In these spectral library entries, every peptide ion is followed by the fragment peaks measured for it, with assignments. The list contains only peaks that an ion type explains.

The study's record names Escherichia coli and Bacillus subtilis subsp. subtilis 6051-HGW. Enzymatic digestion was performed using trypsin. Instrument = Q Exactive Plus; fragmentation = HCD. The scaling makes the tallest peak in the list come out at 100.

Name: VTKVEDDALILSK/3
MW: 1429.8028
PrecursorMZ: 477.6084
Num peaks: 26
129.102 100 y1-H2O
130.086 24 y1-NH3
147.113 40 y1
173.128 21 a2
199.180 31 internal LI-CO
201.123 21 b2
212.139 9 internal TK-H2O
216.134 23 y2-H2O
227.175 20 internal LI
230.150 23 internal TK
234.144 78 y2
311.207 4 b3-H2O
329.218 16 b3
347.228 53 y3
428.285 8 b4
460.313 59 y4
573.396 27 y5
615.846 9 y11++
644.428 10 y6
666.375 16 y12++
787.380 15 b7
858.413 19 b8
971.506 7 b9
985.514 5 y9-H2O
1003.526 20 y9
1102.605 23 y10
Probability correct: 0.99

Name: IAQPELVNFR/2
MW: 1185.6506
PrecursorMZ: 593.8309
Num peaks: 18
84.045 31 imm(E-H2O)
86.097 87 imm(L/I)
101.071 60 imm(Q)
102.055 3 imm(E)
120.081 7 imm(F)
157.134 50 a2
175.119 4 y1
185.129 35 b2
200.103 7 internal AQ
313.186 13 b3
436.230 9 y3
437.742 21 y7++
492.766 30 y8-H2O++
535.299 12 y4
648.381 18 y5
777.421 9 y6
874.476 100 y7
1002.544 7 y8
Probability correct: 0.99